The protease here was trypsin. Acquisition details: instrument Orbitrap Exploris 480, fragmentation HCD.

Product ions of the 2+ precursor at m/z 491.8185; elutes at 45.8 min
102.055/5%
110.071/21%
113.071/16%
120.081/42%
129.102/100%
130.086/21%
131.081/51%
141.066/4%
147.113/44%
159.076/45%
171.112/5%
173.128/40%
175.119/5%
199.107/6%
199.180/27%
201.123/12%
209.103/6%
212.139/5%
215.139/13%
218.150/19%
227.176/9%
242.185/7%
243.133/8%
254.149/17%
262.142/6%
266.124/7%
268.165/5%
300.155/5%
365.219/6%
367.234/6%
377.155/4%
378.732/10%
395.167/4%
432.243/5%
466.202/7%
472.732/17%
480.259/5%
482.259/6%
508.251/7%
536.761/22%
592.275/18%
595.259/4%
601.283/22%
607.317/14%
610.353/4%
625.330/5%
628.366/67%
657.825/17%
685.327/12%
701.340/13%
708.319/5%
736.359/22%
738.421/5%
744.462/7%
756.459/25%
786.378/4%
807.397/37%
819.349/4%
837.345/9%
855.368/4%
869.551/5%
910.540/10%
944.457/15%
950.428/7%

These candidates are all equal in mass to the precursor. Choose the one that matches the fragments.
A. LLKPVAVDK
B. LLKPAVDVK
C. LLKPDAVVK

LLKPVAVDK, labeled A. In terms of matched b and y ions, the counts are 8 for A, 6 for B and 6 for C.

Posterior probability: 0.99
Matched peaks: y1-H2O 129.102, y1-NH3 130.086, y1 147.113, a2 199.180, b4-NH3²⁺ 218.150, b2 227.176, y2 262.142, PVA internal 268.165, PVAV internal 367.234, y7²⁺ 378.732, y4 432.243, PVAVD internal 482.259, y6-H2O 610.353, y6 628.366, y7 756.459, y8 869.551